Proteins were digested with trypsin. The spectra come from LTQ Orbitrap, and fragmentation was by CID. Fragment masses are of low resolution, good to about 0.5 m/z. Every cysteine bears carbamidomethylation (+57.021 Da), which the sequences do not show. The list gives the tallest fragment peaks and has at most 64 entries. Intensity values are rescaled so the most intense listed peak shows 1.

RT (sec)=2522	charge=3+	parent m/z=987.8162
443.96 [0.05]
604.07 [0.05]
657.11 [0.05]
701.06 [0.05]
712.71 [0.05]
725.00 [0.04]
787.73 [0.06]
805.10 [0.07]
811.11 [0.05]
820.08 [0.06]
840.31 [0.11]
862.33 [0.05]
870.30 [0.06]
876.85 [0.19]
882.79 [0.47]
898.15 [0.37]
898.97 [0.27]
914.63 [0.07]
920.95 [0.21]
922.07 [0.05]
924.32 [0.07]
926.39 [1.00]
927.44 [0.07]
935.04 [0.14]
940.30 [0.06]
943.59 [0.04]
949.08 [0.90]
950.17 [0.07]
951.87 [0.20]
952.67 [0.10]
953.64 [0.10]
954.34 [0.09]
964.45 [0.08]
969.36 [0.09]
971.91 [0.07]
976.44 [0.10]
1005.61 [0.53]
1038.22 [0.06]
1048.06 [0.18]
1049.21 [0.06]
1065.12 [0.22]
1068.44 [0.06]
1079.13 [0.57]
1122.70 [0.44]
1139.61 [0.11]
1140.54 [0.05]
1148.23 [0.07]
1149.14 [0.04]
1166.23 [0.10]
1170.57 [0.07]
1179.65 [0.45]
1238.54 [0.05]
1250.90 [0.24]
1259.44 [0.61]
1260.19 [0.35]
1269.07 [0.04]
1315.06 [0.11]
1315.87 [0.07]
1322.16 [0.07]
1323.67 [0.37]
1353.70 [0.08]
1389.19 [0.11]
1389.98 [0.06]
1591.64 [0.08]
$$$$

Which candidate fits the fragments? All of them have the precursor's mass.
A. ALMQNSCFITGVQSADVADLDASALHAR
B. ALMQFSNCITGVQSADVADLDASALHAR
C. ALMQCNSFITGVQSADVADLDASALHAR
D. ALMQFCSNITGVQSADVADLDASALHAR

Candidate C. A count of matched b and y ions gives 23 for A, 21 for B, 26 for C and 21 for D.

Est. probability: 99%
Labelled peaks: b(5) at 604.07; y(14) 2+ at 712.71; y(8) at 840.31; b(16) 2+ at 862.33; y(25)-H2O 3+ at 876.85; y(25) 3+ at 882.79; y(18) 2+ at 898.15; y(26) 3+ at 926.39; y(19) 2+ at 949.08; y(20) 2+ at 1005.61; y(10) at 1068.44; y(21) 2+ at 1079.13; y(22) 2+ at 1122.70; y(11) at 1139.61; y(11) isotope at 1140.54; y(23)-H2O 2+ at 1170.57; y(23) 2+ at 1179.65; y(12) at 1238.54; y(24)-H2O 2+ or y(24)-NH3 2+ at 1250.90; y(24) 2+ at 1259.44; y(25)-NH3 2+ or y(25)-H2O 2+ at 1315.06; y(25) 2+ at 1323.67; y(13) at 1353.70; y(26) 2+ at 1389.19; b(15)-NH3 at 1591.64